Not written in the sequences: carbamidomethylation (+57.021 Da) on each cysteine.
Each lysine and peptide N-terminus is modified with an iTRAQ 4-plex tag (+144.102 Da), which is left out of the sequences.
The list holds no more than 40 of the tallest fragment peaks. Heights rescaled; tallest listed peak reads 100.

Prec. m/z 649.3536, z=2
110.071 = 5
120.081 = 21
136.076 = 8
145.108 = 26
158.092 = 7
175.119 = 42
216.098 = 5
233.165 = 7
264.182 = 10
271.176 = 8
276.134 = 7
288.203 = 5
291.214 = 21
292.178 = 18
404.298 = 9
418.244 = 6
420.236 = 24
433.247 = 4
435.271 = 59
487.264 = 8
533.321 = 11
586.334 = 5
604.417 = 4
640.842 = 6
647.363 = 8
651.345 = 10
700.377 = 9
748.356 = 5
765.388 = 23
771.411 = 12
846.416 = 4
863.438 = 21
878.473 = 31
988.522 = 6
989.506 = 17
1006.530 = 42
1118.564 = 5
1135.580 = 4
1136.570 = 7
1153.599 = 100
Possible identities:
1) FQLNTDFLR (99%)
PTMs: only the fixed ones | Monoisotopic mass: 1296.6948 Da | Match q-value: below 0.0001 | Organism: Mus musculus | Residues whose order the peaks leave open: T5-D6
Interpreted peaks: 120.081 -> Imm-F | 145.108 -> tag ion | 158.092 -> y_1-NH3 | 175.119 -> y_1 | 216.098 -> int(NT) | 264.182 -> a_1 | 271.176 -> y_2-NH3 | 288.203 -> y_2 | 292.178 -> b_1 | 418.244 -> y_3-NH3 | 420.236 -> b_2 | 435.271 -> y_3 | 533.321 -> b_3 | 640.842 -> p-NH3++ | 647.363 -> b_4 | 651.345 -> y_5 | 748.356 -> y_6-NH3 | 765.388 -> y_6 | 846.416 -> b_6-NH3 | 863.438 -> b_6 | 878.473 -> y_7 | 988.522 -> y_8-H2O | 989.506 -> y_8-NH3 | 1006.530 -> y_8

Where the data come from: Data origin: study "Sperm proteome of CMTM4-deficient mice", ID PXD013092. The sample was sourced from Mus musculus. Experimental condition: material: sperm; itraq mix: Cmtm4 knockout and wild type. Digestion of the proteins employed trypsin. Instrument = Q Exactive.